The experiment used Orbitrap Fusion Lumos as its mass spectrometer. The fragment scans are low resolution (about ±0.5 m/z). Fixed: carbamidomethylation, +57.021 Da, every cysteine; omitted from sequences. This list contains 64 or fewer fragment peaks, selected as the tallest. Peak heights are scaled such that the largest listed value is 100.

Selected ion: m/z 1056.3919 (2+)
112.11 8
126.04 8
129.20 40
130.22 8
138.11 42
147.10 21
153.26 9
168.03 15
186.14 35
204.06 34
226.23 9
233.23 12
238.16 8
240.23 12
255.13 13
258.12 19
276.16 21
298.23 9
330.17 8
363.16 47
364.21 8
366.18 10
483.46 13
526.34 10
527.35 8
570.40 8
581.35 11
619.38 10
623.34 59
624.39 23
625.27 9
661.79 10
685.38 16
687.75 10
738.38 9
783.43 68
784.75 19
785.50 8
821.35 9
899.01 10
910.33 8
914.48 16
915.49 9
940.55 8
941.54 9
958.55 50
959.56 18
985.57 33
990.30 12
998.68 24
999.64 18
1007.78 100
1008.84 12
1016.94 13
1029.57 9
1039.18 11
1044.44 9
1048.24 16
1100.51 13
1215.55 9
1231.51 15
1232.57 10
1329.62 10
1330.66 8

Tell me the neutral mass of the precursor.
The neutral mass is 2110.769 Da, from (m/z − 1.00728) × 2.

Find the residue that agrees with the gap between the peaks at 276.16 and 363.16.
The observed gap, 87.00, agrees with the residue mass of serine (S), 87.03.

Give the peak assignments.
  147.10 y1 +K
  276.16 y2 +E
  363.16 y3 +S
  526.34 y4 +Y
  623.34 y5 +P
  985.57 y8 +SDC
  1100.51 y9 +D
  1215.55 y10 +D
  186.14 b2 +KG
  581.35 b5 +S(ph)LD
  129.20 y1-H2O
  258.12 y2-H2O
  168.03 b2-H2O
  255.13 b3-H3PO4
  483.46 b5-H3PO4
  570.40 b6-H3PO4
  685.38 b7-H3PO4
  914.48 b9-H3PO4
  1029.57 b10-H3PO4
  1231.51 b12-H3PO4
  783.43 y6 or b7
  1329.62 y11 or b12
  1007.78 parent-H3PO4++
  1048.24 parent-NH3++
  364.21 y3 M+1
  624.39 y5 M+1
  915.49 b9-H3PO4 M+1
  1232.57 b12-H3PO4 M+1

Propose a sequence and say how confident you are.
KGS(ph)LDSDNDDSDCPYSEK, probability 95%

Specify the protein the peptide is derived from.
Electrogenic sodium bicarbonate cotransporter 1 (SLC4A4, Q9Y6R1), residues 1024 to 1041.

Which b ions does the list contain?
b2 and b5.

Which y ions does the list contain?
y1, y2, y3, y4, y5, y8, y9 and y10.

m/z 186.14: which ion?
m/z 186.14 is identified as b2, representing the first 2 residues (KG), charge 1+.